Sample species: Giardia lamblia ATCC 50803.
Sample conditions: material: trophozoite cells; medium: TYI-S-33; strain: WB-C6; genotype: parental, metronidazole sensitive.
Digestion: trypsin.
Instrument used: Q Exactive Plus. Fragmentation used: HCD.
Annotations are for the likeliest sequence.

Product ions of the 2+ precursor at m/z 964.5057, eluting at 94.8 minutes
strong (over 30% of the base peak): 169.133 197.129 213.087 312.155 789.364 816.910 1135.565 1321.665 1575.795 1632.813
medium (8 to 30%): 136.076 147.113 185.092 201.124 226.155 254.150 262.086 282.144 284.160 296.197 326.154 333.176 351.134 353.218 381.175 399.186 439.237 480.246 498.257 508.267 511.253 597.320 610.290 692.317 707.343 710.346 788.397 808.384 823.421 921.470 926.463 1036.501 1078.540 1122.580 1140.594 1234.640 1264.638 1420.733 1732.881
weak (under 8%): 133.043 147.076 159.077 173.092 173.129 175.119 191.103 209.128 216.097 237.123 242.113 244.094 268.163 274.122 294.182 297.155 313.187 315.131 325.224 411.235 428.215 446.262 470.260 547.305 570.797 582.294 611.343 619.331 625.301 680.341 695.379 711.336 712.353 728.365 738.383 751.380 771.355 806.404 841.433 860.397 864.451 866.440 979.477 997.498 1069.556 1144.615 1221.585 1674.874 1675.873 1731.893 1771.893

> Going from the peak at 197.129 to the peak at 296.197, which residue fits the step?
The gap comes to 99.068. The residue that fits is valine (V), residue mass 99.068.

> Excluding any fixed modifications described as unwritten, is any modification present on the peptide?
Reportable modification: yes; carbamidomethylation on C13 and carbamidomethylation on E16.

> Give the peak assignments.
{"133.043": "imm. C(cam)", "147.113": "y(1)", "169.133": "a(2)", "197.129": "b(2)", "294.182": "int PVP", "296.197": "b(3)", "312.155": "int VPD", "333.176": "y(2)", "399.186": "int PDVS", "446.262": "y(3)", "498.257": "int PDVSV", "508.267": "b(5)", "547.305": "y(4)", "597.320": "int PDVSVV", "707.343": "y(5)", "808.384": "y(6)", "816.910": "y(14)^2", "866.440": "y(15)^2", "921.470": "y(7)", "1036.501": "y(8)", "1135.565": "y(9)", "1234.640": "y(10)", "1321.665": "y(11)", "1420.733": "y(12)", "1632.813": "y(14)", "1731.893": "y(15)"}

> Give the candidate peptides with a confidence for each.
- VPVPDVSVVDLTC[Carbamidomethyl]TLE[Carbamidomethyl]K | strong